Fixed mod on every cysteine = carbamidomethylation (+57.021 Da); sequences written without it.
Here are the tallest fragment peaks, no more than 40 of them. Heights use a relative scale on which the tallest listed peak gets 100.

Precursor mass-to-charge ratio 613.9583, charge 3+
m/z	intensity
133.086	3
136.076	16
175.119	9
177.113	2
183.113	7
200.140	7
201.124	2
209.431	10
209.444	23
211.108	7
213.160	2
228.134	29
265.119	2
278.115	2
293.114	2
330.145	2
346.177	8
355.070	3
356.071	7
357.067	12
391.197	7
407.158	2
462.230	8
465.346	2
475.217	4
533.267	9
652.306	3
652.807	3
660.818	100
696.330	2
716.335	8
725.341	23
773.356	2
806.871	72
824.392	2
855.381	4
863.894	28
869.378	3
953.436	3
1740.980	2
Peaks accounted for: {"175.119": "y1", "462.230": "y4", "533.267": "y5", "696.330": "y6", "824.392": "y8", "953.436": "y9", "660.818": "y12(2+)", "806.871": "y14(2+)", "863.894": "y15(2+)", "228.134": "b2", "391.197": "b3", "725.341": "b13(2+)", "652.306": "y12-NH3(2+)", "855.381": "y15-NH3(2+)", "211.108": "b2-NH3", "716.335": "b13-H2O(2+)", "200.140": "a2", "265.119": "int YE-CO", "278.115": "int NY", "293.114": "int YE", "407.158": "int NYE", "136.076": "immonium Y", "652.807": "y12-NH3(2+) isotope"}
Proposed peptides:
1. LNYEPNREGAYAASER [almost certain]
PTMs: none
Calculated monoisotopic mass: 1838.8547 Da
Precursor error: -0.9 ppm
Backbone bonds with an ion: 11 of 15
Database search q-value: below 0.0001
Residues whose order the peaks leave open: P5-R7, G9-A10, S14-E15

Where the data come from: Source organism: Cupriavidus necator H16. Recorded for this sample: strain: H16 (DSM 428); genome: GCA_000009285.2; material: whole cells; setting: chemostat steady state; medium: minimal medium, ammonium limitation (fructose carbon source); dilution rate: 0.25 per hour. Proteolysis was carried out with trypsin. Data were collected with HCD fragmentation on Q Exactive HF.